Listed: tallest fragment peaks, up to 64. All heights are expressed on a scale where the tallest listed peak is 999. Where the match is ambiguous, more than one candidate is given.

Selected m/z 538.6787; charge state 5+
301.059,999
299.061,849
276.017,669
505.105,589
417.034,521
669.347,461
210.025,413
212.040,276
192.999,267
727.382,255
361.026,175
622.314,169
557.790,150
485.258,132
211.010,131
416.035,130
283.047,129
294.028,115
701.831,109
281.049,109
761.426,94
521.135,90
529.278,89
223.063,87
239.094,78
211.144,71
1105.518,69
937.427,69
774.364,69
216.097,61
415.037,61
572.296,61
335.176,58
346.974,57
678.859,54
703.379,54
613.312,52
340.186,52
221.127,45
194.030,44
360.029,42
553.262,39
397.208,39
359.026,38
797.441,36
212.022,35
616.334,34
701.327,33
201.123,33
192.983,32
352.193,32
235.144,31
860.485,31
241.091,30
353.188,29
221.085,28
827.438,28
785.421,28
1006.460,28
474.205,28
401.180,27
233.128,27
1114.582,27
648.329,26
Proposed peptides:
1. LSKDQSDYVSIPIEGPYKPPHYR (prob. 99%)
Modifications: none; Molecular formula: C123H185N31O37; Share of listed intensity explained: 23%; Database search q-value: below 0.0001; Measured neutral mass: 2688.357 Da; Order not shown by the fragments: L1-S2, K3-Q5, S6-D7, S10-I11, P16-Y17, P19-R23
Annotation:
- 669.347: y5
- 335.176: y5²⁺
- 797.441: y6
- 529.278: y8²⁺
- 353.188: y8³⁺
- 1114.582: y9
- 557.790: y9²⁺
- 622.314: y10²⁺
- 678.859: y11²⁺
- 727.382: y12²⁺
- 485.258: y12³⁺
- 827.438: y14²⁺
- 201.123: b2
- 572.296: b5
- 774.364: b7
- 937.427: b8
- 613.312: y10-H2O²⁺
- 1105.518: b10-H2O
- 553.262: b10-H2O²⁺
- 340.186: int. PIE
- 397.208: int. PIEG

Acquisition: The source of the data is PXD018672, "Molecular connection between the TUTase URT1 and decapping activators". organism=Arabidopsis thaliana. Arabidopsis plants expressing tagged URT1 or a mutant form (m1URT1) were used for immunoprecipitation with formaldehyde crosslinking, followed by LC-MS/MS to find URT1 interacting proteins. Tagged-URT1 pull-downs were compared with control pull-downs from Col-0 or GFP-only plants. Protease: trypsin.